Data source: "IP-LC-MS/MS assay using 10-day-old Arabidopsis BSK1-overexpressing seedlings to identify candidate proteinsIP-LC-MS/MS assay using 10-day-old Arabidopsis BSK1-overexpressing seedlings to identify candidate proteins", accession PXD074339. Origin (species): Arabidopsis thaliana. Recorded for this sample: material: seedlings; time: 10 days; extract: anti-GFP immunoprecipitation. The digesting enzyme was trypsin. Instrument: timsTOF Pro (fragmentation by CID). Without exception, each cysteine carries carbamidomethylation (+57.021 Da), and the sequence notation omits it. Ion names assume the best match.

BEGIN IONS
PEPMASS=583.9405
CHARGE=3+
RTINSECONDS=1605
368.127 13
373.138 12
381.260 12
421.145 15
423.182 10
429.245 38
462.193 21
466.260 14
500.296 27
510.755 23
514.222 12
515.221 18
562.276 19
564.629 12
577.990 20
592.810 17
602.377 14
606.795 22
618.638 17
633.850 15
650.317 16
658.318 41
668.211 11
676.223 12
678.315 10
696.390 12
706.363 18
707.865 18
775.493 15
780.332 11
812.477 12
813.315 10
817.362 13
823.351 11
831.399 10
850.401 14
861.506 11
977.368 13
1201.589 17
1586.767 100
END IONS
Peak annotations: y4 429.245, y10 1201.589, y11++ +N 658.318, y12++ +V 707.865, y14 +GD 1586.767
Possible peptides:
1. YGDVNEWEEKAPNAK (good, 90%)
Formula: C77H112N20O27
Error: -0.5 ppm
Explained intensity: 29%
Neutral mass: 1748.800 Da
Order taken from the database: G2-D3, E6-A11, P12-K15